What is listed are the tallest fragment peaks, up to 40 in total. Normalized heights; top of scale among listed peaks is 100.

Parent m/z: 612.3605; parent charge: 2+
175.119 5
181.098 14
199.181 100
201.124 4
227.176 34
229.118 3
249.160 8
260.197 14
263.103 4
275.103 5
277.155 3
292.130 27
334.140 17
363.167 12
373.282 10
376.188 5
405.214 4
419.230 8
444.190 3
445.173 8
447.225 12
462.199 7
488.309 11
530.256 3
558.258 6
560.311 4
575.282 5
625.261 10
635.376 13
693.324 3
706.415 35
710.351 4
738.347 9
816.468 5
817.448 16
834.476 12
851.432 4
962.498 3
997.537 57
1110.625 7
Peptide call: IIYQAFDIIK - 0.99
Molecular formula: C60H94N12O15 | Precursor error: +8.4 ppm | Intensity explained: 82% | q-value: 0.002 | Residues whose order the peaks leave open: I9-K10
Matched peaks:
199.181	a2
997.537	y8
706.415	y6
227.176	b2
292.130	int. YQ
334.140	int. AFD
817.448	y7-NH3
260.197	y2
635.376	y5
834.476	y7
447.225	int. AFDI
363.167	int. YQA
488.309	y4
373.282	y3
249.160	int. IY-CO
1110.625	y9
462.199	int. QAFD
376.188	int. FDI
816.468	y7-H2O
201.124	int. DI-CO
263.103	int. FD
851.432	b7
405.214	int. IYQ
277.155	int. IY
229.118	int. DI

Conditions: Enzyme: trypsin. Instrument = Q Exactive.